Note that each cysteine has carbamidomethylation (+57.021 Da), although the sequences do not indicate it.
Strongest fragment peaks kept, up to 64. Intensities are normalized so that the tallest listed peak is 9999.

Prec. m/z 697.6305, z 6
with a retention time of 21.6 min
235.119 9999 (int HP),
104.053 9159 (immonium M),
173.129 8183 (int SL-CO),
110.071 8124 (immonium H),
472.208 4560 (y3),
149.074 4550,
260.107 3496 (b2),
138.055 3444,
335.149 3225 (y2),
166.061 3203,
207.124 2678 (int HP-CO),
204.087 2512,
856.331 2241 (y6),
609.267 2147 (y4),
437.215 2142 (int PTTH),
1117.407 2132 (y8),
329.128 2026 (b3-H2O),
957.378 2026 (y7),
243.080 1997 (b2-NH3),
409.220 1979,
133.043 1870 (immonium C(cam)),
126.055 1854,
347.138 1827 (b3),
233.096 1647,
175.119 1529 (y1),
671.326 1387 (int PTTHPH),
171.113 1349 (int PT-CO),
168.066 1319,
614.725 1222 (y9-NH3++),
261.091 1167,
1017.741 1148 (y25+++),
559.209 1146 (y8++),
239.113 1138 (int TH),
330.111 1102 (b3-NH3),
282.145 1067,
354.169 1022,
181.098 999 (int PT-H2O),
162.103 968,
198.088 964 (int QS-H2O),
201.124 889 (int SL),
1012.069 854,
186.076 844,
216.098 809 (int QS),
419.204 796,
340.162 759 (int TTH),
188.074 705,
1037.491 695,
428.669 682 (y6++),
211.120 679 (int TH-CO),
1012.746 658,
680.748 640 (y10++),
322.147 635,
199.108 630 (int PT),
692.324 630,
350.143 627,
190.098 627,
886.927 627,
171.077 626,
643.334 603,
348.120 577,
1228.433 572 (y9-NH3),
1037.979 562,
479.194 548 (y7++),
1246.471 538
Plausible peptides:
1) MQSLPTTHPHPHSSSRPQSHTSNQCN(deam)QCTCSHHCR: 35%
2) MQSLPTTHPHPHSSSRPQSHTSNQCNQ(deam)CTCSHHCR: 20%
3) MQSLPTTHPHPHSSSRPQSHTSN(deam)QCNQCTCSHHCR: 15%
4) MQSLPTTHPHPHSSSRPQ(deam)SHTSNQCNQCTCSHHCR: 5%
Measured neutral mass: 4179.739 Da

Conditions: The sample was taken from Mus musculus. Sample conditions: material: testis. Digest: trypsin. The mass spectrometer used for acquisition was LTQ Orbitrap Velos.